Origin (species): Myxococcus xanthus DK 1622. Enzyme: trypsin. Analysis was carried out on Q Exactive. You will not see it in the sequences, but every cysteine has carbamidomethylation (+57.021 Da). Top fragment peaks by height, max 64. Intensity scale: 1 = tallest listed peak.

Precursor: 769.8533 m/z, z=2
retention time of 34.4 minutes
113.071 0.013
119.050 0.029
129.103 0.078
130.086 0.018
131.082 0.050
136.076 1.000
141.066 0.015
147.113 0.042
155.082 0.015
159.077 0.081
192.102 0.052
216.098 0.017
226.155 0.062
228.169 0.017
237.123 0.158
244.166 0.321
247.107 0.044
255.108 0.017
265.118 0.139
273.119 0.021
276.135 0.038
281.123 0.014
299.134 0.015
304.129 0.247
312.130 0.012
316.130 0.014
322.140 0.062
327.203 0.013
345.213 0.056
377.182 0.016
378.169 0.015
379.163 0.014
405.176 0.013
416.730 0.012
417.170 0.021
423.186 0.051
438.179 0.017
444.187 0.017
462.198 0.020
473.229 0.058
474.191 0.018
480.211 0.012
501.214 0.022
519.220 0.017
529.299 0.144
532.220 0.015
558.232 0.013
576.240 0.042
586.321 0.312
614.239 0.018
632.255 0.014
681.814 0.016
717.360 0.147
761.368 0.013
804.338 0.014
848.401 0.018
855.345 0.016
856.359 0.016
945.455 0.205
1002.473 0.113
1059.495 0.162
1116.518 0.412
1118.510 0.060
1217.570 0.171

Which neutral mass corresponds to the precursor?
In daltons, 1537.692, from (m/z − 1.00728) × 2.

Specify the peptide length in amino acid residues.
16 residues in total.

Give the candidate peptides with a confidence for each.
GTYTGGGPMMGPSTPK
ID confidence: 0.99

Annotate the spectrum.
136.08 -> immonium Y; 1116.52 -> y12; 244.17 -> y2; 586.32 -> y6; 304.13 -> b3-H2O; 945.46 -> y9; 1217.57 -> y13; 1059.50 -> y11; 237.12 -> int(TY-CO); 717.36 -> y7; 529.30 -> y5; 265.12 -> int(TY); 1002.47 -> y10; 159.08 -> b2; 129.10 -> y1-H2O; 322.14 -> b3; 226.16 -> y2-H2O; 473.23 -> y9++; 345.21 -> y3; 423.19 -> b4; 131.08 -> a2; 247.11 -> int(TY-H2O); 576.24 -> b7-H2O; 147.11 -> y1; 273.12 -> int(TGGG); 462.20 -> b5-H2O; 130.09 -> y1-NH3; 848.40 -> y8; 519.22 -> b6-H2O; 216.10 -> int(TGG); 681.81 -> y14-H2O++; 141.07 -> b2-H2O; 155.08 -> int(GP); 804.34 -> b9-H2O; 379.16 -> int(YTGG); 405.18 -> b4-H2O; 327.20 -> y3-H2O; 480.21 -> b5

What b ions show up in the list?
b2, b3, b4 and b5.

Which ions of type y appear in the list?
y1, y2, y3, y5, y6, y7, y8, y9, y10, y11, y12 and y13.

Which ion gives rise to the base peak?
m/z 136.076 is immonium Y: the immonium ion of tyrosine.